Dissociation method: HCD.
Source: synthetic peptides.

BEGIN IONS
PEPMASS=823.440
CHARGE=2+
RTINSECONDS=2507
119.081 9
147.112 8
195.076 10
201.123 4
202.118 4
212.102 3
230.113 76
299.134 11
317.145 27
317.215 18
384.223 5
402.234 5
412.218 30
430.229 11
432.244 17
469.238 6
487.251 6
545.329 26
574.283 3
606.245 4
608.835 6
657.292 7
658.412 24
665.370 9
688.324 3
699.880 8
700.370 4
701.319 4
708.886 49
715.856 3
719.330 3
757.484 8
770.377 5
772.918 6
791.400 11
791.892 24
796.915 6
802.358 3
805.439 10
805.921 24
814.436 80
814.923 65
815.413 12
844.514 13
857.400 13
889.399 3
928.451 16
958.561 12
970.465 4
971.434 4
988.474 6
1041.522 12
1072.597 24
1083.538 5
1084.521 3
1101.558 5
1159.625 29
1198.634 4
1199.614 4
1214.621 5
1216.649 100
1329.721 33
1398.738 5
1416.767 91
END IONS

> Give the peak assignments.
147.112 (y1), 317.215 (y3), 432.244 (y4), 545.329 (y5), 658.412 (y6), 757.484 (y7), 844.514 (y8), 958.561 (y9), 1072.597 (y10), 1159.625 (y11), 1216.649 (y12), 608.835 (y12^2+), 1329.721 (y13), 665.370 (y13^2+), 1416.767 (y14), 708.886 (y14^2+), 772.918 (y15^2+), 230.113 (b2), 317.145 (b3), 430.229 (b4), 487.251 (b5), 574.283 (b6), 688.324 (b7), 802.358 (b8), 889.399 (b9), 988.474 (b10), 1101.558 (b11), 1214.621 (b12), 1198.634 (y12-H2O), 1199.614 (y12-NH3), 699.880 (y14-H2O^2+), 700.370 (y14-NH3^2+), 212.102 (b2-H2O), 299.134 (b3-H2O), 412.218 (b4-H2O), 469.238 (b5-H2O), 970.465 (b10-H2O), 971.434 (b10-NH3), 1083.538 (b11-H2O), 1084.521 (b11-NH3), 202.118 (a2), 402.234 (a4), 814.436 (precursor-H2O^2+), 814.923 (precursor-NH3^2+), 201.123 (internal SL)

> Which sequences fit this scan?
{"TQSLGSNNSVILDGLK": "99%"}